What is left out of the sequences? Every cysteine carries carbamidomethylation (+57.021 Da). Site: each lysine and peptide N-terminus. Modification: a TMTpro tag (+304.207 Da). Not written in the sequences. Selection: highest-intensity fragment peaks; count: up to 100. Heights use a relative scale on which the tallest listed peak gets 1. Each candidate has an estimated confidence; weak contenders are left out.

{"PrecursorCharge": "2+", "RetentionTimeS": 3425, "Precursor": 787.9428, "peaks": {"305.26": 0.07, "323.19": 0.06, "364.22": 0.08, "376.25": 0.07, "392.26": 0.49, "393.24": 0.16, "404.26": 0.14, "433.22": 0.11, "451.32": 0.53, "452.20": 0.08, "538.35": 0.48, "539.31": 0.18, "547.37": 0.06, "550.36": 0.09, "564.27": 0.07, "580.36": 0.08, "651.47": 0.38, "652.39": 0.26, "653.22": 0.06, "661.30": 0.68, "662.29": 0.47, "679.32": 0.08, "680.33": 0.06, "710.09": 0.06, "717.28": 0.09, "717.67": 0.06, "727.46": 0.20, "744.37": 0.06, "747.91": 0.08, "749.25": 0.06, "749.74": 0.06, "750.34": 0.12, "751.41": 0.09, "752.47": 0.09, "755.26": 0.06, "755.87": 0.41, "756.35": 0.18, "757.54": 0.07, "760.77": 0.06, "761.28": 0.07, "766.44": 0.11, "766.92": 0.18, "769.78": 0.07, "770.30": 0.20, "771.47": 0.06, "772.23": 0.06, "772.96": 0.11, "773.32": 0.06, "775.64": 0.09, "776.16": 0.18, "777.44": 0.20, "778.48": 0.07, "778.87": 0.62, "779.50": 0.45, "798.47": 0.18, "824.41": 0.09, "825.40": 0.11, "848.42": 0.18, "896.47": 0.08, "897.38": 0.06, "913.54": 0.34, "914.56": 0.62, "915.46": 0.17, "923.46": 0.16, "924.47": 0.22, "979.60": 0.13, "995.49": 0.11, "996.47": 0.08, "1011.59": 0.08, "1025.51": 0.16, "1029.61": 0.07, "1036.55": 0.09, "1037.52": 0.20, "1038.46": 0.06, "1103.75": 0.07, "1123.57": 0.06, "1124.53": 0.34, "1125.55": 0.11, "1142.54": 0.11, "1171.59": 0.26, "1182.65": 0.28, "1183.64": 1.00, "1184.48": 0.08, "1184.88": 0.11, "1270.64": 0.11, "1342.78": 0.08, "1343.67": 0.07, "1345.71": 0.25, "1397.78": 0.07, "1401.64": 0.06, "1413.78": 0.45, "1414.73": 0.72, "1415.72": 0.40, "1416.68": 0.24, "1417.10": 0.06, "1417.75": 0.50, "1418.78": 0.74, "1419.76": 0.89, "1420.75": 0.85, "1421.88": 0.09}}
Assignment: VCNVAFEK, confident, 99%
Modifications: only the fixed ones | Elemental formula: C58[13C]14H117N13[15N]4O19S | Monoisotopic mass: 1573.8783 Da | Error: -4.6 ppm | Bonds covered: 6 of 7 | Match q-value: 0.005 | From protein: Protein phosphatase 1 regulatory subunit 3D (PPP1R3D, O95685) | Protein positions: 195-202 | Order not shown by the fragments: N3-V4
Ion assignments: 376.25: a1 | 404.26: b1 | 433.22: y1-H2O | 451.32: y1 | 452.20: y1 M+1 | 564.27: b2 | 580.36: y2 | 661.30: b3-NH3 | 727.46: y3 | 777.44: b4 | 778.48: b4 M+1 | 778.87: parent-H2O++ | 798.47: y4 | 848.42: b5 | 995.49: b6 | 996.47: b6 M+1 | 1011.59: y6 | 1124.53: b7 | 1125.55: b7 M+1 | 1171.59: y7

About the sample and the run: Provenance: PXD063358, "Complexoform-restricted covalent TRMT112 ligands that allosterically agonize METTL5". Origin (species): Homo sapiens. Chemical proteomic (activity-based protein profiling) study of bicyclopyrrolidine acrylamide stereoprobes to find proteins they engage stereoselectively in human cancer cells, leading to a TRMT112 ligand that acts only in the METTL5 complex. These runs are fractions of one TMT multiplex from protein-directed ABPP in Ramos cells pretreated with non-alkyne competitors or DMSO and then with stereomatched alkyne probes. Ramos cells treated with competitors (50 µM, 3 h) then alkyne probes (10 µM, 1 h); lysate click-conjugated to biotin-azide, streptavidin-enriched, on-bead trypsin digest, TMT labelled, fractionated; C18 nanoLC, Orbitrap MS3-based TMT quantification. The sample: strain: Ramos; material: cells; extract: streptavidin enrichment of probe-labelled proteins (protein-directed ABPP); method: TMT multiplex, MS3, Orbitrap; multiplexed conditions: DMSO or competitors FWG-1A, FWG-1B, FWG-2A, FWG-2B (50 µM, 3 h) followed by alkyne probes FWG-3A, FWG-3B, FWG-4A, FWG-4B (10 µM, 1 h); fraction: 08. Protein cleavage by trypsin. Fragmentation by CID. Fragment m/z values are accurate only to about 0.5.